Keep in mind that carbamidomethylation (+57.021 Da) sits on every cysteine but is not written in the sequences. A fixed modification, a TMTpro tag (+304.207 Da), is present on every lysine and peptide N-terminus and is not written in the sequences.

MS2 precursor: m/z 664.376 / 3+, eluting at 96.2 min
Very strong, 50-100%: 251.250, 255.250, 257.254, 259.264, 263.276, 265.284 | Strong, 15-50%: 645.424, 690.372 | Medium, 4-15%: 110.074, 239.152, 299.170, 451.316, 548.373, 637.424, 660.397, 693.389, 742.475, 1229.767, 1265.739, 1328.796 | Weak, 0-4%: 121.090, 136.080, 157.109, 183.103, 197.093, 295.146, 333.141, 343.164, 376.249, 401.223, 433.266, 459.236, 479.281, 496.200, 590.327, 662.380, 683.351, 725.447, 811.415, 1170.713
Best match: SSPNPFVESPPPK, 90%
Elemental formula: C79[13C]14H145N17[15N]4O26
Bonds covered: 6 of 12
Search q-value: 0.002
Observed mass: 1990.106 Da
Peak annotations:
y1+	451.316
b2+	479.281
y2+	548.373
y3+	645.424
a4+	662.380
b4+	690.372
y4-NH3+	725.447
y4+	742.475

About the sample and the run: The sample derives from Cricetulus griseus. The sample was digested using trypsin. MS instrument: timsTOF Pro.